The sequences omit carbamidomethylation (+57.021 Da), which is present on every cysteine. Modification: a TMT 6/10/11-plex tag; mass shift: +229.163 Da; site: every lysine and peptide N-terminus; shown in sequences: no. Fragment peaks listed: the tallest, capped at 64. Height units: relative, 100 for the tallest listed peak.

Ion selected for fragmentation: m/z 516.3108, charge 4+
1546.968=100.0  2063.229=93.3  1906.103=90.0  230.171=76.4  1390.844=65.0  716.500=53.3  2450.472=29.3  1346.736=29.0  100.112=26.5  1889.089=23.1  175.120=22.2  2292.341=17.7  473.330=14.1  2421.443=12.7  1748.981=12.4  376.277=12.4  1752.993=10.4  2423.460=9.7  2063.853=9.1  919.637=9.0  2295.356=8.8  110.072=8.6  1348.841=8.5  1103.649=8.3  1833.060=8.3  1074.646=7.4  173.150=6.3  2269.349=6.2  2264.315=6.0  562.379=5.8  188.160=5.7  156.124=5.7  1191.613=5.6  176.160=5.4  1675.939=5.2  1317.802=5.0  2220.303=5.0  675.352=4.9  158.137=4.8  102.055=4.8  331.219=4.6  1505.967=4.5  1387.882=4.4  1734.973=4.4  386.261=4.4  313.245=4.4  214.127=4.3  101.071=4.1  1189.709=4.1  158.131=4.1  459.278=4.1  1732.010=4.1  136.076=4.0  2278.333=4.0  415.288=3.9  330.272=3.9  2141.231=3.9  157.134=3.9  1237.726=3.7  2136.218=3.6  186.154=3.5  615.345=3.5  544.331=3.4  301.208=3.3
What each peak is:
- 175.120: y1 +R
- 716.500: y4 +AIK
- 1387.882: y8
- 1732.010: y11 +QSE
- 331.219: b1 +T
- 459.278: b2 +Q
- 675.352: b4 +SE
- 1103.649: b6 +AK
- 1346.736: b8 +QD
- 101.071: imm. Q
- 102.055: imm. E
- 230.171: tag ion
Match: TQSEAKQDAIKR
How sure: high, 90%
PTMs: only the fixed ones | Molecular formula: C80[13C]12H159N22[15N]3O27 | Share of listed intensity explained: 23% | Protein: Zinc finger protein 318 (ZNF318, Q5VUA4) | Location: 1105-1116 | Species: Homo sapiens | Measured neutral mass: 2061.214 Da

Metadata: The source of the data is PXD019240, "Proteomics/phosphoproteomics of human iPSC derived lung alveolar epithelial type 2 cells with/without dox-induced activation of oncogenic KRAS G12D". Sampled organism(s): Homo sapiens. Recorded for this sample: strain: iPSC line with NKX2-1 GFP and SFTPC tdTomato reporters; material: iPSC-derived alveolar epithelial type 2 cells; genotype: doxycycline-inducible KRAS G12D in AAVS1; extract: whole proteome; tmt mix: doxycycline vs vehicle. Proteins were proteolysed with trypsin. The instrument used was Q Exactive HF-X. Where isotope peaks gave a fragment's charge, it was converted to its singly charged m/z.